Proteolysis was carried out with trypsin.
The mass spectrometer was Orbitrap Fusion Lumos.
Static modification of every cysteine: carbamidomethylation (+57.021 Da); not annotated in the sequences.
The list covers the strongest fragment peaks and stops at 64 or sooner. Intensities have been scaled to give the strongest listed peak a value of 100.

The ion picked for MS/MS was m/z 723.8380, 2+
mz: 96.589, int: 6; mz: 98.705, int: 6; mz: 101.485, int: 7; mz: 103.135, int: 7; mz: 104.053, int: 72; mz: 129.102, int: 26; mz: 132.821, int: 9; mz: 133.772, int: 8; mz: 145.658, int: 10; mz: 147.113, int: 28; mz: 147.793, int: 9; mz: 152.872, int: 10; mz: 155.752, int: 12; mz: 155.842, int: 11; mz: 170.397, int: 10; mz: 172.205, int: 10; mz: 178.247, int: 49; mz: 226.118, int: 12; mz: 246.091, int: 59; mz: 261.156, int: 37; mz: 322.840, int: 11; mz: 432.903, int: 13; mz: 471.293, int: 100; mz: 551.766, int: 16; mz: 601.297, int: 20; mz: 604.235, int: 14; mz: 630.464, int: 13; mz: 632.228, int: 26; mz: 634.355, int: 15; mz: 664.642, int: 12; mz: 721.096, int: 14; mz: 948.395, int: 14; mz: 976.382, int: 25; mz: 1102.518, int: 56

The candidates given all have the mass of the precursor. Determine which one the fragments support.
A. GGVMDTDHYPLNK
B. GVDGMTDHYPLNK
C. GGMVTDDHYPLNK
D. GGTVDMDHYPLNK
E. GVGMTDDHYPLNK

GGMVTDDHYPLNK, listed as C.

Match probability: 99%
Assigned peaks:
  471.29 y4
  104.05 immonium M
  246.09 b3
  1102.52 y9
  261.16 y2
  147.11 y1
  129.10 y1-18
  976.38 b9
  601.30 y10^2
  551.77 y9^2
  634.36 y5
  948.40 a9